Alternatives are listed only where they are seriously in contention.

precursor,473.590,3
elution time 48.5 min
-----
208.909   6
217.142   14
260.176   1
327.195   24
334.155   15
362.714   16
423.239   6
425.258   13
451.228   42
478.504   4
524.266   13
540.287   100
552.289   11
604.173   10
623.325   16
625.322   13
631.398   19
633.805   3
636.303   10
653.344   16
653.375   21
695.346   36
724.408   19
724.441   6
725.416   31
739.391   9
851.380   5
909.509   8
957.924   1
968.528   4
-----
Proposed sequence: HVDVPFAIDHLR (90%)
PTMs: none; Chemical formula: C65H99N19O17; Calculated monoisotopic mass: 1417.7466 Da; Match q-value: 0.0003; Precursor neutral mass: 1417.748 Da
Fragment assignments:
* 327.195 = y5(2+)
* 334.155 = b3-H2O
* 362.714 = y6(2+)
* 425.258 = y3
* 451.228 = b4
* 540.287 = y4
* 653.375 = y5
* 695.346 = b6
* 724.408 = y6
* 968.528 = y8

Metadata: The enzyme used for digestion was trypsin. The experiment used Q Exactive as its mass spectrometer.